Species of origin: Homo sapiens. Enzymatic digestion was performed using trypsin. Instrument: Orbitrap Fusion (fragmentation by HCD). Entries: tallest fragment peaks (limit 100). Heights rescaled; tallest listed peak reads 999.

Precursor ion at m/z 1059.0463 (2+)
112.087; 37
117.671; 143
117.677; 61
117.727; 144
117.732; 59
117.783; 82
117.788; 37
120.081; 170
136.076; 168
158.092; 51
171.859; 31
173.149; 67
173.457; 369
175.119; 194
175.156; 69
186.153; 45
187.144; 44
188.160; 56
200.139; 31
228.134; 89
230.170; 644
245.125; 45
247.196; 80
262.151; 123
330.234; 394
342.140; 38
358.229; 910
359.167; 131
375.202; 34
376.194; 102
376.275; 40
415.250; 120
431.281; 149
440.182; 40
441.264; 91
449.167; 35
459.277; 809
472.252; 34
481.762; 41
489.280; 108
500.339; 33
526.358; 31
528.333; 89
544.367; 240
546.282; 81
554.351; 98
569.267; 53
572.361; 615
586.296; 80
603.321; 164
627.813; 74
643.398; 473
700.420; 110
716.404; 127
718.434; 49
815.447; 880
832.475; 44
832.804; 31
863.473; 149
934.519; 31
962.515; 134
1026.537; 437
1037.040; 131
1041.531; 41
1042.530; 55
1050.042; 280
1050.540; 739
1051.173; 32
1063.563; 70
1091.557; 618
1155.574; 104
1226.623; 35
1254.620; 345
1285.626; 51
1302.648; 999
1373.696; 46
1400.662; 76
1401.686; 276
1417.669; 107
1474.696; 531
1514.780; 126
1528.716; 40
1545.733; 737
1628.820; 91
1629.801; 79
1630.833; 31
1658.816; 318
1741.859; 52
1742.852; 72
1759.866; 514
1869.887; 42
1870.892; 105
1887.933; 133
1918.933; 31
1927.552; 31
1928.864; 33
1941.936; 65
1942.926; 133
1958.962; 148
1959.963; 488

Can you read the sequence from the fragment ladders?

The uncharged mass of the precursor at m/z 1059.0463 (2+) is 2116.078 Da.

In the y series, reading runs from the C-terminus and begins at water plus a proton (19.018):
y1 175.119: +156.101 = R
y2 262.151: +87.032 = S
y3 376.194: +114.043 = N
y4 489.280: +113.086 = L/I
y5 603.321: +114.041 = N
y6 716.404: +113.083 = L/I
y7 863.473: +147.069 = F
y8 1026.537: +163.064 = Y
y9 1155.574: +129.037 = E
y10 1302.648: +147.074 = F
y11 1417.669: +115.021 = D
y12 1474.696: +57.027 = G
y13 1545.733: +71.037 = A
y14 1658.816: +113.083 = L/I
y15 1759.866: +101.050 = T
How far from the last y ion to MH+? 357.22 = Q with the terminal +229.16

The b-ion series, read from the N-terminus, with a start of 1.007 (one proton):
b1 358.229: +357.222 = Q with the terminal +229.16
b2 459.277: +101.048 = T
b3 572.361: +113.084 = L/I
b4 643.398: +71.037 = A
b5 700.420: +57.022 = G
b6 815.447: +115.027 = D
b7 962.515: +147.068 = F
b8 1091.557: +129.042 = E
b9 1254.620: +163.063 = Y
b10 1401.686: +147.066 = F
b11 1514.780: +113.094 = L/I
b12 1628.820: +114.040 = N

The peptide matched here is [TMT6plex]-QTIAGDFEYFLNLNSR; its mass is calculated as 2116.079 Da. The steps do not tell L from I, so the letters chosen there are not shown by the ladders.

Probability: 0.99
Fragment annotation:
- 112.087: R-NH3 immonium
- 120.081: F immonium
- 136.076: Y immonium
- 158.092: y1-NH3+
- 175.119: y1+
- 200.139: LN-CO internal
- 228.134: LN internal
- 230.170: intact tag
- 245.125: y2-NH3+
- 262.151: y2+
- 330.234: a1+
- 358.229: b1+
- 359.167: y3-NH3+
- 375.202: FLN internal
- 376.194: y3+
- 431.281: a2+
- 440.182: FEY internal
- 441.264: b2-H2O+
- 449.167: GDFE internal
- 459.277: b2+
- 472.252: y4-NH3+
- 489.280: y4+
- 544.367: a3+
- 554.351: b3-H2O+
- 572.361: b3+
- 586.296: y5-NH3+
- 603.321: y5+
- 643.398: b4+
- 700.420: b5+
- 716.404: y6+
- 815.447: b6+
- 863.473: y7+
- 934.519: a7+
- 962.515: b7+
- 1026.537: y8+
- 1050.042: precursor-H2O++
- 1050.540: precursor-NH3++
- 1063.563: a8+
- 1091.557: b8+
- 1155.574: y9+
- 1226.623: a9+
- 1254.620: b9+
- 1285.626: y10-NH3+
- 1302.648: y10+
- 1373.696: a10+
- 1401.686: b10+
- 1417.669: y11+
- 1474.696: y12+
- 1514.780: b11+
- 1528.716: y13-NH3+
- 1545.733: y13+
- 1628.820: b12+
- 1658.816: y14+
- 1741.859: y15-H2O+
- 1742.852: y15-NH3+
- 1759.866: y15+